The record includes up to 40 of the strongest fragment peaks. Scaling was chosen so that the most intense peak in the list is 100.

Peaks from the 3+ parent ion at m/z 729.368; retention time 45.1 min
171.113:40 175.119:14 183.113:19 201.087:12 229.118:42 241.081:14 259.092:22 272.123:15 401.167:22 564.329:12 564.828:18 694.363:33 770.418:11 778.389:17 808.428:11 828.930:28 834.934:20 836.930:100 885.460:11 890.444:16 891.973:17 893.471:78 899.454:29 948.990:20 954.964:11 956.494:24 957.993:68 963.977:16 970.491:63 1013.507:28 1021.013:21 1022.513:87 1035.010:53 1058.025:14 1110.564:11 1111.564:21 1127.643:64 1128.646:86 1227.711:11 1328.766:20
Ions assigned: {"171.113": "internal LG", "201.087": "internal AE", "229.118": "y2-H2O", "241.081": "internal EE-H2O", "259.092": "internal EE", "272.123": "b3", "401.167": "b4", "694.363": "y12^2", "836.930": "y15^2", "893.471": "y16^2", "948.990": "y17-H2O^2", "957.993": "y17^2", "970.491": "b18^2", "1022.513": "y18^2", "1035.010": "b19^2", "1058.025": "y19^2"}
Best candidate: AAEELGIDLSRREPSSVEEV 90%
Formula: C91H152N26O36; Calculated mass: 2185.0863 Da; Matched intensity: 56%; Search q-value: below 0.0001; Neutral mass: 2185.082 Da

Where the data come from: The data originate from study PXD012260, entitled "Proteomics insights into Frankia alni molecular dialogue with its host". The material is from Frankia alni ACN14a. The sample: strain: ACN14a. Proteolysis was carried out with trypsin. Spectrometer: Q Exactive.